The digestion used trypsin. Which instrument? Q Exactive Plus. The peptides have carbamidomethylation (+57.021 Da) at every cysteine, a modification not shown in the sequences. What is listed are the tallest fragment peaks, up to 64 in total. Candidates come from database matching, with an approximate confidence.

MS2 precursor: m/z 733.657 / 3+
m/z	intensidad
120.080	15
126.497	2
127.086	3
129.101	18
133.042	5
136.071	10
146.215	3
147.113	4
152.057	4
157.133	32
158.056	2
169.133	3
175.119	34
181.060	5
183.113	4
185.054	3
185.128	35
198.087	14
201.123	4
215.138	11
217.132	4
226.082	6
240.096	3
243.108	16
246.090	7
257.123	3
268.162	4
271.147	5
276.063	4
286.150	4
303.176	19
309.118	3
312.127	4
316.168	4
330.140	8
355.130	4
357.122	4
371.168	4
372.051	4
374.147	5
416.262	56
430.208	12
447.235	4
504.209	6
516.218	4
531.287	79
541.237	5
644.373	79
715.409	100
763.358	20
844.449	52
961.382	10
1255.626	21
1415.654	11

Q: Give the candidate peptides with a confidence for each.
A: LAMNQQCDVS[Phospho]QEALDIQR
Estimated probability: 0.99
Next best: -

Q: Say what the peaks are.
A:
  175.119 y1 +R
  303.176 y2 +Q
  416.262 y3 +I
  531.287 y4 +D
  644.373 y5 +L
  715.409 y6 +A
  844.449 y7 +E
  185.128 b2 +LA
  316.168 b3 +M
  430.208 b4 +N
  961.382 b8
  286.150 y2-NH3
  1255.626 y11-H3PO4
  1415.654 y12-H3PO4
  541.237 b5-NH3
  157.133 a2
  243.108 internal-NQ
  246.090 internal-MN
  257.123 internal-QQ
  276.063 internal-CD
  371.168 internal-NQQ
  374.147 internal-MNQ
  133.042 imm C(cam)

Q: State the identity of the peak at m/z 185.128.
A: Identity of m/z 185.128: b2 - the first 2 residues (LA), charge 1+.

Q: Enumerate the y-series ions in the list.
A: y1, y2, y3, y4, y5, y6 and y7.